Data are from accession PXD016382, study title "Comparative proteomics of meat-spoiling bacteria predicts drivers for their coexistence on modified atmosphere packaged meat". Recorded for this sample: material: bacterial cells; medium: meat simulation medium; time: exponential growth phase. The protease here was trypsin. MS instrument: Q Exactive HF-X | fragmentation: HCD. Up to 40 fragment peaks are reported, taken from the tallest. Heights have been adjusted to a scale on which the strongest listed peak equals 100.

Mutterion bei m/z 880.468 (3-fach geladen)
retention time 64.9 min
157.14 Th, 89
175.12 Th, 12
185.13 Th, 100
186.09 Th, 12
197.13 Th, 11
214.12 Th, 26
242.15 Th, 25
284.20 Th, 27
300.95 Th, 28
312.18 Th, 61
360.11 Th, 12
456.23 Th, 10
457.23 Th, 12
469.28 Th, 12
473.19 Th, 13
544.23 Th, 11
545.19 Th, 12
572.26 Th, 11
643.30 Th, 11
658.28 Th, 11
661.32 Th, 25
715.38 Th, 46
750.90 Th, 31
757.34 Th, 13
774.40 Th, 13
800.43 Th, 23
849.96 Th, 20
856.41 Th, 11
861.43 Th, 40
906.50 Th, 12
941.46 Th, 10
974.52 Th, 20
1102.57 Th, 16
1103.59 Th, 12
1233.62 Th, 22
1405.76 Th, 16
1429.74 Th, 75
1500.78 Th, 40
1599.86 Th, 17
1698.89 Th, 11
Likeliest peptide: AIVNADDEIVVAPVMQLSLSFDHR (0.99)
Molecular formula: C116H187N31O37S | Matched intensity: 86% | Bonds covered: 16 of 23 | Protein's organism: Carnobacterium maltaromaticum | Observed mass: 2638.382 Da
Peak identities: 157.14 = a2 | 175.12 = y1 | 185.13 = b2 | 186.09 = NA internal | 197.13 = PV internal | 214.12 = VN internal | 242.15 = QL internal | 284.20 = b3 | 312.18 = y2 | 360.11 = DDE internal | 456.23 = PVMQ internal | 457.23 = DEIV internal | 469.28 = b5 | 473.19 = DDEI internal | 643.30 = y5-H2O | 661.32 = y5 | 715.38 = y12++ | 750.90 = y13++ | 774.40 = y6 | 800.43 = y14++ | 849.96 = y15++ | 861.43 = y7 | 906.50 = y16++ | 941.46 = b9 | 974.52 = y8 | 1102.57 = y9 | 1233.62 = y10 | 1429.74 = y12 | 1500.78 = y13 | 1599.86 = y14